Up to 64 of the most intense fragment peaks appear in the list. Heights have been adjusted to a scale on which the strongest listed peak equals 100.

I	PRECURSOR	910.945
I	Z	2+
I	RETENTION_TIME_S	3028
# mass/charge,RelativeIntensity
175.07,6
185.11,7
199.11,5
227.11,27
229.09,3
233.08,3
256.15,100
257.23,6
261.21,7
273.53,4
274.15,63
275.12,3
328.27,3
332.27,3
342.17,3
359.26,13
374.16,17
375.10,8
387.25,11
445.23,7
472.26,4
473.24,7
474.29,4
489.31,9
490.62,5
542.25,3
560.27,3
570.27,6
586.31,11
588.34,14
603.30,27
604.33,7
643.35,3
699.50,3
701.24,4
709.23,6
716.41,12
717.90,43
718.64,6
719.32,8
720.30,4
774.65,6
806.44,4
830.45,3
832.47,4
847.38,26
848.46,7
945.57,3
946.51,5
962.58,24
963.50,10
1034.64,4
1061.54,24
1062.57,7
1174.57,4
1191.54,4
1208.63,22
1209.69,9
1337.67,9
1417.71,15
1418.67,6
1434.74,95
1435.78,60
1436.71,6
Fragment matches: 261.21: y3, 489.31: y5, 603.30: y6, 716.41: y7, 847.38: y8, 962.58: y9, 1061.54: y10, 1208.63: y11, 1337.67: y12, 1434.74: y13, 717.90: y13++, 774.65: y14++, 175.07: b2, 274.15: b3, 387.25: b4, 472.26: y5-NH3, 586.31: y6-NH3, 830.45: y8-NH3, 1191.54: y11-NH3, 1417.71: y13-NH3, 256.15: b3-H2O, 359.26: a4, 946.51: a9, 604.33: y6 isotope, 848.46: y8 isotope, 963.50: y9 isotope, 1062.57: y10 isotope, 1209.69: y11 isotope, 1418.67: y13-NH3 isotope, 1435.78: y13 isotope
Potential peptides:
#1 SSVIPEFVDMINNNGGK [almost certain]
Modifications: none | Elemental formula: C78H125N21O27S | Theoretical neutral mass: 1819.8774 Da | Backbone bonds with an ion: 12 of 16 | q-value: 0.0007 | Protein's organism: Ruminiclostridium cellulolyticum | Peptide ends: one end was not made by the enzyme | Order taken from the database: G15-K17

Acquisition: Enzyme: trypsin. Spectra were acquired by HCD fragmentation; the instrument was LTQ Orbitrap Elite. The fragment scans are low resolution (about ±0.5 m/z).